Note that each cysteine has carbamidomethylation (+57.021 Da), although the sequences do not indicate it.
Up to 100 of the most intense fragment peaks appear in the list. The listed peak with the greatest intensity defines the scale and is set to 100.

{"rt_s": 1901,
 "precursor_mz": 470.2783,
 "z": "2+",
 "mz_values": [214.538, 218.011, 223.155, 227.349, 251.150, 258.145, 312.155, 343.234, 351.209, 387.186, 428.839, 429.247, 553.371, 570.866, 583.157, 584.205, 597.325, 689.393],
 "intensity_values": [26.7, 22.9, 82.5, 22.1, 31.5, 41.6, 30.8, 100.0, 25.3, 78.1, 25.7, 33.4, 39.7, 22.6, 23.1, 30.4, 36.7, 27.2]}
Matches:
1. K(lac)GEPLPVK (prob. 0.35)
2. another sequence or form (prob. 0.65)
Peaks accounted for: 343.234 -> y3 | 387.186 -> b3 | 258.145 -> b2 | 553.371 -> y5 | 597.325 -> b5

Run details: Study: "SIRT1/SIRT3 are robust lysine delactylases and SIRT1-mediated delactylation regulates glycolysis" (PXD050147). Source organism: Homo sapiens. Conditions of this sample: strain: HepG2; material: cells; health: hepatoblastoma; genotype: SIRT1 knockout; extract: lysine lactylation peptide enrichment (pan anti-Kla). Proteins were cut into peptides with trypsin. The instrument in this experiment was Q Exactive HF; ions were fragmented by HCD.